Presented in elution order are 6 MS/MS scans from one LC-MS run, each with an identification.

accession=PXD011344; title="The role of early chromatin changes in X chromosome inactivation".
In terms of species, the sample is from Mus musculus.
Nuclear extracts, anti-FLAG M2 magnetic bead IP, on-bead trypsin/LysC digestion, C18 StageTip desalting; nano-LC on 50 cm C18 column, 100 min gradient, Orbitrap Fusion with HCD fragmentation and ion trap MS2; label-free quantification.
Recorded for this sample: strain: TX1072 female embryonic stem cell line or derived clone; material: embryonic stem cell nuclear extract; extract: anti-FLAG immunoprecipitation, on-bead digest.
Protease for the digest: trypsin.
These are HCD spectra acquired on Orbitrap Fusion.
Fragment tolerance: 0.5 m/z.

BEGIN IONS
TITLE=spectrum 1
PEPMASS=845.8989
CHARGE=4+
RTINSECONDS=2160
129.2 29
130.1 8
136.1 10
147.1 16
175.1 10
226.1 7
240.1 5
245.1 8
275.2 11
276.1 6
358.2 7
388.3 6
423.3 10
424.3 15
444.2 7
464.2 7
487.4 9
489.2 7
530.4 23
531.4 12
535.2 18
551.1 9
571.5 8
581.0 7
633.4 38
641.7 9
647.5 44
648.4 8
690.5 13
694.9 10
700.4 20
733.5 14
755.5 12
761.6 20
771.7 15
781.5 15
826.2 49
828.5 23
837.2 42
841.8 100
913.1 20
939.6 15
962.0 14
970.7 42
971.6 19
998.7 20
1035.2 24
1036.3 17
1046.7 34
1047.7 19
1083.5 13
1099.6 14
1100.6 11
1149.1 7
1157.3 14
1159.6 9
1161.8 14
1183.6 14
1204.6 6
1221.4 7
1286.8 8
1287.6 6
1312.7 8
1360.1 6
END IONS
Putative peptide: RYVSGKRPDYAPMESSDEEDEEFQFIKK, probability 99%
Theoretical neutral mass: 3379.5667 Da | Precursor error: -0.1 ppm | Bond coverage: 13 of 27 | Residues the ladder does not order: R1-R7, P8-D9, Y10-M13, E22-F25
Fragment annotation: 841.8 precursor-H2O^4+, 826.2 b14^2+, 647.5 b11^2+ or b17^3+, 970.7 b17^2+, 129.2 a1 or y1-H2O, 1035.2 b18^2+, 530.4 b9^2+, 913.1 b16^2+, 761.6 b13^2+, 998.7 b25^3+, 147.1 y1, 939.6 y7, 424.3 b7^2+, 733.5 b19^3+, 1183.6 y9, 1099.6 b19^2+, 1157.3 b20^2+, 1161.8 y19^2+, 690.5 b18^3+, 275.2 y2, 136.1 Y immonium, 551.1 b14^3+, 1312.7 y10, 1221.4 b21^2+, 489.2 b4-NH3, 388.3 y3, 1204.6 b10-H2O

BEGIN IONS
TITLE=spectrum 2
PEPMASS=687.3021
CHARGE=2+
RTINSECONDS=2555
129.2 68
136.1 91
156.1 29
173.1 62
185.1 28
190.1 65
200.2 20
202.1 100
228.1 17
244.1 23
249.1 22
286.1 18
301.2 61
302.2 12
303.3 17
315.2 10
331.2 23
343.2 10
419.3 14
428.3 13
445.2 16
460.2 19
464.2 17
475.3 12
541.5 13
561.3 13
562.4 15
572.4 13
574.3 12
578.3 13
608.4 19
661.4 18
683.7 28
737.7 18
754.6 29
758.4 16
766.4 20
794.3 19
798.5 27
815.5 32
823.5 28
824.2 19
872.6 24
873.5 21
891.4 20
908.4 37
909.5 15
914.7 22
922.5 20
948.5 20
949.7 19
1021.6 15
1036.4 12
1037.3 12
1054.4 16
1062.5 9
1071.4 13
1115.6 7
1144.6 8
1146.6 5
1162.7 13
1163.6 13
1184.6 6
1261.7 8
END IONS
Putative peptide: SNVYNSQDYLNG, probability 99%
Theoretical neutral mass: 1372.5895 Da | Precursor error: +0.1 ppm | Bond coverage: 7 of 11 | Residues the ladder does not order: S1-N2, S6-D8, N11-G12
Fragment annotation: 202.1 b2, 136.1 Y immonium, 190.1 y2, 173.1 y2-NH3, 301.2 b3, 908.4 b8, 185.1 b2-NH3, 891.4 b8-NH3, 286.1 y3-NH3, 464.2 b4, 303.3 y3, 1054.4 b9-NH3, 909.5 b8 isotope, 1071.4 b9, 578.3 b5, 561.3 b5-NH3, 1184.6 b10

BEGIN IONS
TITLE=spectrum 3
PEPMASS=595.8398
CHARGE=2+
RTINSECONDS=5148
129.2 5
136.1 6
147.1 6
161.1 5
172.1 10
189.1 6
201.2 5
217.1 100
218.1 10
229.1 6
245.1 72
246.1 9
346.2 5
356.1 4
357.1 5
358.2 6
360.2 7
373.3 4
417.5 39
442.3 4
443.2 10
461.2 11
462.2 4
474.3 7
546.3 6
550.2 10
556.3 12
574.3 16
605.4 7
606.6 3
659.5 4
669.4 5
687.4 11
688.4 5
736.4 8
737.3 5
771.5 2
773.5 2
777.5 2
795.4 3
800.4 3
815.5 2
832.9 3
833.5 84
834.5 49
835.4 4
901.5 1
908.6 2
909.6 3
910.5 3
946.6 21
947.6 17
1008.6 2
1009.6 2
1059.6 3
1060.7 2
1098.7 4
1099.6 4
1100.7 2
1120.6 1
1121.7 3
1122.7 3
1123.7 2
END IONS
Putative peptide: MIIPMMTIIK, probability 99%
Theoretical neutral mass: 1189.6637 Da | Precursor error: +1.1 ppm | Bond coverage: 8 of 9 | Residues the ladder does not order: none
Fragment annotation: 217.1 a2, 833.5 y7, 245.1 b2, 834.5 y7 isotope, 417.5 y7^2+, 946.6 y8, 736.4 y6, 474.3 y4, 605.4 y5, 358.2 b3, 147.1 y1, 129.2 y1-H2O, 737.3 y6 isotope, 373.3 y3, 800.4 b7-H2O, 1059.6 y9, 815.5 y7-H2O, 1060.7 y9 isotope

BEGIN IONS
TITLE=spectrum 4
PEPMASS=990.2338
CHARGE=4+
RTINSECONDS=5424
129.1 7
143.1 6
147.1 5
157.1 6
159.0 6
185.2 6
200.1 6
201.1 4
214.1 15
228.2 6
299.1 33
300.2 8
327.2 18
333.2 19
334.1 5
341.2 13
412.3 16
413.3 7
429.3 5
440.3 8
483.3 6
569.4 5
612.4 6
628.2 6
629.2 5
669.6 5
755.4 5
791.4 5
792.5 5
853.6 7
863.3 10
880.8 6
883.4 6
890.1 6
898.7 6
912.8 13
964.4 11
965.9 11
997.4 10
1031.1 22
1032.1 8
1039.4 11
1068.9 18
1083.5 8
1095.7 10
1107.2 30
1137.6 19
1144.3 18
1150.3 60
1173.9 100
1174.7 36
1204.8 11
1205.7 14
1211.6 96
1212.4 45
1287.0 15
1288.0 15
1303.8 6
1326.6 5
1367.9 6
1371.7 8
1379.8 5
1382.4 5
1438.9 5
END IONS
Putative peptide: VGGILAEDLTLDLKDLQRPDSEHAFSPDSENFDWK, probability 99%
Theoretical neutral mass: 3956.9068 Da | Precursor error: -0.2 ppm | Bond coverage: 15 of 34 | Residues the ladder does not order: L11-A24, P27-D33
Fragment annotation: 1173.9 y30^3+, 1211.6 y31^3+, 1150.3 y29^3+, 299.1 a4, 1107.2 y28^3+, 1031.1 y26^3+, 333.2 y2, 1137.6 y9, 327.2 b4, 1068.9 y27^3+, 412.3 a5, 214.1 b3, 1287.0 y34^3+, 863.3 b24^3+, 997.4 y25^3+, 440.3 b5, 1371.7 y11, 159.0 W immonium, 483.3 a6, 612.4 a7, 1367.9 b25^2+, 157.1 b2, 147.1 y1, 755.4 b8, 569.4 y9^2+

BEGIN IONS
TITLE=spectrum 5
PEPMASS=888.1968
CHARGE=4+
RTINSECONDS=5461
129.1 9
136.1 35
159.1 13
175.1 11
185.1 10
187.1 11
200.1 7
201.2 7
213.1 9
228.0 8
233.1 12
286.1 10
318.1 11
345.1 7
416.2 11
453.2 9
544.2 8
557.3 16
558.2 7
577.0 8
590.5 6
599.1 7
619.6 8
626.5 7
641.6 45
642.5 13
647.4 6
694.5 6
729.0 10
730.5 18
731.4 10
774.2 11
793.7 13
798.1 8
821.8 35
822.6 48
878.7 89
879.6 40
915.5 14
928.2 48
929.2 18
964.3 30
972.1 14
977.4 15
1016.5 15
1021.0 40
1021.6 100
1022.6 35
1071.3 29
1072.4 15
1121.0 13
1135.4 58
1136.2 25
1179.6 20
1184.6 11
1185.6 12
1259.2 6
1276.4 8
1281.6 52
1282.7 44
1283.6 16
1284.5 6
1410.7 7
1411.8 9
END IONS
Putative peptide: RNGLGQLGFHVNYEGIVADVEPYGYAWQAGLR, probability 99%
Theoretical neutral mass: 3548.7589 Da | Precursor error: -0.2 ppm | Bond coverage: 18 of 31 | Residues the ladder does not order: R1-Q6, L7-V11, A18-D19, V20-E21, Y25-A26, G30-L31
Fragment annotation: 1021.6 y9, 878.7 b16^2+, 1135.4 b21^2+, 1281.6 y11, 928.2 b17^2+, 641.6 y11^2+, 1282.7 y11 isotope, 1021.0 b19^2+, 1022.6 y9 isotope, 136.1 Y immonium, 821.8 b15^2+, 964.3 y8, 1179.6 b11, 730.5 y6, 915.5 a9, 793.7 b14^2+, 159.1 W immonium, 1184.6 y10, 175.1 y1, 416.2 y4, 729.0 b13^2+, 731.4 y6 isotope, 129.1 a1, 544.2 y5, 345.1 y3, 626.5 b6, 647.4 b12^2+, 590.5 b11^2+

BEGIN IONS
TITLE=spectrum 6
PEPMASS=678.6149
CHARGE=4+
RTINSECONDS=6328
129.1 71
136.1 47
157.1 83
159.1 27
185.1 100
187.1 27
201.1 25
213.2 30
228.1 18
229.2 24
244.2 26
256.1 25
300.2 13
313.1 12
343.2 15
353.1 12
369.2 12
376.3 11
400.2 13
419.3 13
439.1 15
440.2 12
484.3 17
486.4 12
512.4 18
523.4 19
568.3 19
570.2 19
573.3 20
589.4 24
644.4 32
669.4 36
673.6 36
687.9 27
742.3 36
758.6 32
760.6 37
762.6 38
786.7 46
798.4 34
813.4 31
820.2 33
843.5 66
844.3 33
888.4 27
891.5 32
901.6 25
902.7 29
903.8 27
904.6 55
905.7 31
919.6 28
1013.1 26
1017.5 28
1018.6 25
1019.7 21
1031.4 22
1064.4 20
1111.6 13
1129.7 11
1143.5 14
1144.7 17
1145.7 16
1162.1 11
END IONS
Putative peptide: ALAVMVDHLESEKDGVISCLDLILK, probability 99%
Theoretical neutral mass: 2710.4285 Da | Precursor error: +0.7 ppm | Bond coverage: 9 of 24 | Residues the ladder does not order: A1-L2, M5-V6, D7-H8, L9-G15, I17-D21, I23-K25
Fragment annotation: 185.1 b2, 157.1 a2, 129.1 y1-H2O, 843.5 y23^3+, 904.6 y8 or b17^2+, 786.7 y21^3+, 798.4 b15^2+, 1017.5 y9, 187.1 y3^2+, 256.1 b3, 1064.4 y19^2+, 228.1 a3, 419.3 b8^2+, 486.4 y4